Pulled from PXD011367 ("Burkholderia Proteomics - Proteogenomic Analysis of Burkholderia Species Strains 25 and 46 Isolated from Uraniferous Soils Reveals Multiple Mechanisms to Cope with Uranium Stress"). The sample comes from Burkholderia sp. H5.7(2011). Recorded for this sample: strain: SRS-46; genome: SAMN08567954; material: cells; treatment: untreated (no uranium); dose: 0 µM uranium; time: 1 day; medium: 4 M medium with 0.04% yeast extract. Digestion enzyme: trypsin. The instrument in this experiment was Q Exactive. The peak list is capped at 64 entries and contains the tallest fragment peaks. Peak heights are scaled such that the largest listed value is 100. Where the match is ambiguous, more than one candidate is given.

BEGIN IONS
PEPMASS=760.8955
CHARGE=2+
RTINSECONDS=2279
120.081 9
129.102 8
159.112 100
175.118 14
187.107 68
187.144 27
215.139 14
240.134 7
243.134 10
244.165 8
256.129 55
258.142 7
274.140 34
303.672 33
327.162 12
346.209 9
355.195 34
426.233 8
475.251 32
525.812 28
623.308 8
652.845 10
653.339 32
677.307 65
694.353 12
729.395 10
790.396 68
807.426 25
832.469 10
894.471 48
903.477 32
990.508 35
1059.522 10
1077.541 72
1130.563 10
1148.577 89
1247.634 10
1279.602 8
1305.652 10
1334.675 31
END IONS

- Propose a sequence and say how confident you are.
  SVSVASSLLSDEGAAK
Confidence in the match: confident, 99%

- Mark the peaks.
    159.112 a2
  1148.577 y12
  1077.541 y11
  790.396 y8
  187.107 b2
  677.307 y7
  256.129 b3-H2O
  990.508 y10
  355.195 b4-H2O
  274.140 b3
  475.251 y5
  903.477 y9
  1334.675 y14
  1130.563 y12-H2O
  1059.522 y11-H2O
  346.209 y4
  129.102 y1-H2O
  426.233 b5-H2O
  258.142 internal-SVA
  240.134 internal-SVA-H2O

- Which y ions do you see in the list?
  y4, y5, y7, y8, y9, y10, y11, y12 and y14.

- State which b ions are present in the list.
  b2 and b3.

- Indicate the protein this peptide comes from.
  Methionine synthase (metH_2, A0AAE8T4S8, Burkholderia cepacia), residues 541 to 556 (not unique: other genes encoding it, 18).